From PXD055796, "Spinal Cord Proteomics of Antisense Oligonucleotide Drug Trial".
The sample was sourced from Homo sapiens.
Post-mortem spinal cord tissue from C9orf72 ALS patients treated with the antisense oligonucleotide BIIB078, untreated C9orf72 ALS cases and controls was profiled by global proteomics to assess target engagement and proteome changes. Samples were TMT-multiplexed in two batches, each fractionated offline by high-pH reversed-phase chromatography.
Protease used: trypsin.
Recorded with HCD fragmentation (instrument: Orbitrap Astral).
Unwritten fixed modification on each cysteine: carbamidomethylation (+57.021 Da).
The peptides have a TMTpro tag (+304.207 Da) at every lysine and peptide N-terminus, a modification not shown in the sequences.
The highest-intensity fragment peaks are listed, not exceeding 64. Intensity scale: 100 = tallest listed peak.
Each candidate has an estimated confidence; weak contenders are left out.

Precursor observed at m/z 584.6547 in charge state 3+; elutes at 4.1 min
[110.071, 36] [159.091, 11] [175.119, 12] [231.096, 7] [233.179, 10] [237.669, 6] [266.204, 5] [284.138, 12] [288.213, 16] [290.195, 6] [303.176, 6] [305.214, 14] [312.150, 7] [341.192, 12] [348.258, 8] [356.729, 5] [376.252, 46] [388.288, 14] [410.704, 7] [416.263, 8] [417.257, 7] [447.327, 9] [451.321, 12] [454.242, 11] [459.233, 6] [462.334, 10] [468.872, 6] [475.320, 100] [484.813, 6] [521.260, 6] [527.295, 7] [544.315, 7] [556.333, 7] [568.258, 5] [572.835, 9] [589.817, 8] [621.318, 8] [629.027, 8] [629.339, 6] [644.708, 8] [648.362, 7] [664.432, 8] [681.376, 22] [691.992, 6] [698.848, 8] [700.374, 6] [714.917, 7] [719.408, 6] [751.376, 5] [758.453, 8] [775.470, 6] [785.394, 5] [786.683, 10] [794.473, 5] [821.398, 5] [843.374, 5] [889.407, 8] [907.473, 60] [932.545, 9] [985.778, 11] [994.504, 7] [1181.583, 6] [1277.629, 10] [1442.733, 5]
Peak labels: {"475.320": "b2", "907.473": "y7", "376.252": "b1", "110.071": "immonium H", "681.376": "y5", "305.214": "cleaved tag", "341.192": "y5 2+", "175.119": "y1", "284.138": "int PW", "454.242": "y7 2+", "159.091": "immonium W", "1277.629": "y10", "447.327": "a2", "416.263": "y3", "348.258": "a1", "758.453": "b4", "994.504": "y8", "544.315": "y4", "527.295": "y4-NH3", "303.176": "y2"}
Likeliest peptide: AVPWSPEHQLQR
Est. probability: 0.99
Precursor error: -1.0 ppm
Matched intensity: 55%
Bonds covered: 9 of 11
Protein's organism: Homo sapiens
Neutral mass: 1750.942 Da
Cleavage: one end was not made by the enzyme
Order not fixed by the main ion series: P3-W4, P6-E7